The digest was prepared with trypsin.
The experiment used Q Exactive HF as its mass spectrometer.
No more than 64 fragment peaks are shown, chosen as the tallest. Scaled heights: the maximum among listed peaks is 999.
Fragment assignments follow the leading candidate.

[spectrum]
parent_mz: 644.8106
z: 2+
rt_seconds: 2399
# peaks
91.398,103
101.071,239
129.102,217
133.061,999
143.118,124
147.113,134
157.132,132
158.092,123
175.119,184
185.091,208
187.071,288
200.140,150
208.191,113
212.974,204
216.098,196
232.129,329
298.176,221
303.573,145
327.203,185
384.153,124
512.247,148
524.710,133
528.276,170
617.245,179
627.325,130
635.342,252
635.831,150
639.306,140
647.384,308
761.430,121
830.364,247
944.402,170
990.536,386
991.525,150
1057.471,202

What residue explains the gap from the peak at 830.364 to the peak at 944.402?
gap=114.038; residue=asparagine (N); residue mass=114.043

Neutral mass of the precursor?
That works out to 1287.607 Da: (m/z − 1.00728) × 2.

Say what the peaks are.
ion	m/z
y(1)	133.061
y(2)	232.129
b(2)	187.071
b(6)	617.245
b(8)	830.364
b(9)	944.402
y(3)-H2O	327.203
b(4)-H2O	384.153
immonium Q	101.071

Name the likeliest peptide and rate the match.
DASQQSNVNLVN
Probability correct: 99%

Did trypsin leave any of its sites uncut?
It has none.